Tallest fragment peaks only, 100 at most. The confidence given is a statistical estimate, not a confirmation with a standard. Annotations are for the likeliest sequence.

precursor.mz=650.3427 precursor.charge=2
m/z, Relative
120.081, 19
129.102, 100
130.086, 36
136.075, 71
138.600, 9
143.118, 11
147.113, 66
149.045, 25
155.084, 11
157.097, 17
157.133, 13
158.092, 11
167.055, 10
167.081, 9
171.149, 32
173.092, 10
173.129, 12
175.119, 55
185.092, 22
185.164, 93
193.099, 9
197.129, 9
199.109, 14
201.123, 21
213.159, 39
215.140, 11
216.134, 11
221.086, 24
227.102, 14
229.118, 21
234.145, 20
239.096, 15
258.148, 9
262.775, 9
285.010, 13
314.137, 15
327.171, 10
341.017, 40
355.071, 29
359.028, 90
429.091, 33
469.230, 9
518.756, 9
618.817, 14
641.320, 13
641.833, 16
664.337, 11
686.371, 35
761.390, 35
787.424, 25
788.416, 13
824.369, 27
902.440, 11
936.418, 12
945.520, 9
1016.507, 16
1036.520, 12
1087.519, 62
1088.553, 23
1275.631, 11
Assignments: 147.113 -> y1 +K; 686.371 -> y6; 787.424 -> y7 +T; 902.440 -> y8 +D; 1016.507 -> y9 +N; 1087.519 -> y10 +A; 213.159 -> b2 +VI; 129.102 -> y1-18; 130.086 -> y1-17; 201.123 -> y2-17; 185.164 -> a2; 641.833 -> precursor-17^2+; 314.137 -> internal-DTP; 469.230 -> internal-PEEL
Proposed peptide: VIANDTPEELAK
Estimated confidence: 99%
Other contenders: -
Elemental formula: C56H94N14O21; Theoretical neutral mass: 1298.6718 Da; Precursor mass error: -0.7 ppm; Explained intensity: 37%; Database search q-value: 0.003; Stretches of unproven order: V1-I2, P7-A11

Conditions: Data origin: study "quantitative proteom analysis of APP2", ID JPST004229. The specimen is from Arabidopsis thaliana. Digestion: trypsin. Mass spectrometer: Orbitrap Exploris 480. Fragmentation method: HCD.